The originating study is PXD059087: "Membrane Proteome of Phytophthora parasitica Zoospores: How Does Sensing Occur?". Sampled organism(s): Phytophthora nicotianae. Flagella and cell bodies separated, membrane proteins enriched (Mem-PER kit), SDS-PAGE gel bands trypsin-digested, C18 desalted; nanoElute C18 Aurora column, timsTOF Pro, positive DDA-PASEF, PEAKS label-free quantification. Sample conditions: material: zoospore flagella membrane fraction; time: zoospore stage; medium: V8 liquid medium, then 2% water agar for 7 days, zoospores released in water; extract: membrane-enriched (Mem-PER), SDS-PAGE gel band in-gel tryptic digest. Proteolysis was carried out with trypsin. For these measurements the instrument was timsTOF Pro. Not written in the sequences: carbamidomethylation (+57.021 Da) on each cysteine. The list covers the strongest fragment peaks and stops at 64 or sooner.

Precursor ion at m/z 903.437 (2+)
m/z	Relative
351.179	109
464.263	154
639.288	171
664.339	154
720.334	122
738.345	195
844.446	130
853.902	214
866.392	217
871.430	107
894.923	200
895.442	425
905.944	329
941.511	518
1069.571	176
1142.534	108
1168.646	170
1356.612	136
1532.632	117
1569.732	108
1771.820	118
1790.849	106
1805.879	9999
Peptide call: VHNIEATFGEEEFVGK (90%)
Backbone bonds with an ion: 6 of 15; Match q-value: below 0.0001; Precursor neutral mass: 1804.859 Da
What each peak is:
mz,ion
1142.534,y10
1569.732,y14
853.902,y15++ +H
351.179,b3 +VHN
464.263,b4 +I
664.339,b6 +EA
1356.612,b12
895.442,b8-NH3
894.923,prec-NH3++